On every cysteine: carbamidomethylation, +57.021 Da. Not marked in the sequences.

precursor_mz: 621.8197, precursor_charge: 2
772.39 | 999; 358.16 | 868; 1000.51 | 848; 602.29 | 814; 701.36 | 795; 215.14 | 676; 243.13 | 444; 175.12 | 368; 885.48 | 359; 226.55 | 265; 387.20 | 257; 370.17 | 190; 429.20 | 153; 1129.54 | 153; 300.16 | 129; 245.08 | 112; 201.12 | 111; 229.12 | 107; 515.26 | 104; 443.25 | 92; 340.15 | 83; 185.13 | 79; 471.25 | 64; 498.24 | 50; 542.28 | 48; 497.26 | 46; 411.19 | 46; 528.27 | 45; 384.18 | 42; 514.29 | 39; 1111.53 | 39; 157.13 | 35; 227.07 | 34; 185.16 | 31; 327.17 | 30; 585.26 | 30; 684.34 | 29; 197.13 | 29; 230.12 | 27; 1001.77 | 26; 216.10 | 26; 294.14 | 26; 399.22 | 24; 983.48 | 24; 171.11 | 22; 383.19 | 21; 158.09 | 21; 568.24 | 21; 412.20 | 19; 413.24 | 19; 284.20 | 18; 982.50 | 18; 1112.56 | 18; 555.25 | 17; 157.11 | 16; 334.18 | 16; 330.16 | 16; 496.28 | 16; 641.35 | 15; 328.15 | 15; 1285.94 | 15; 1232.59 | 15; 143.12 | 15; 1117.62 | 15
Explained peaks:
- 175.12: y1 +R
- 387.20: y3 +PD
- 515.26: y4 +Q
- 602.29: y5 +S
- 701.36: y6 +V
- 772.39: y7 +A
- 885.48: y8 +L
- 1000.51: y9 +D
- 1129.54: y10 +E
- 243.13: b2 +LE
- 358.16: b3 +D
- 471.25: b4 +L
- 542.28: b5 +A
- 641.35: b6 +V
- 157.11: y1-H2O
- 158.09: y1-NH3
- 370.17: y3-NH3
- 498.24: y4-NH3
- 585.26: y5-NH3
- 684.34: y6-NH3
- 982.50: y9-H2O
- 983.48: y9-NH3
- 1111.53: y10-H2O
- 340.15: b3-H2O
- 215.14: a2
- 330.16: a3
- 443.25: a4
- 514.29: a5
- 143.12: internal AV-CO
- 157.13: internal LA-CO
- 171.11: internal AV
- 185.13: internal LA
- 201.12: internal DL-CO
- 216.10: internal SQ
- 227.07: internal ED-H2O
- 229.12: internal DL
- 245.08: internal ED
- 284.20: internal LAV
- 300.16: internal DLA
- 399.22: internal DLAV
- 429.20: internal EDLA
- 230.12: internal DL 13C
Best hit: LEDLAVSQPDR
Conf.: 99%
Modified residues: none
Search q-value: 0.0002
From protein: fumarate reductase (NADH) (FOMPIDRAFT_1025451, S8FCR1)
Order not shown by the fragments: P9-D10

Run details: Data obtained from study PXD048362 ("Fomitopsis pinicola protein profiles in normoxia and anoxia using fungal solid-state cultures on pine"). Sample from Fomitopsis pinicola. Digestion protease: trypsin. Mass spectrometer used: Orbitrap Exploris 480.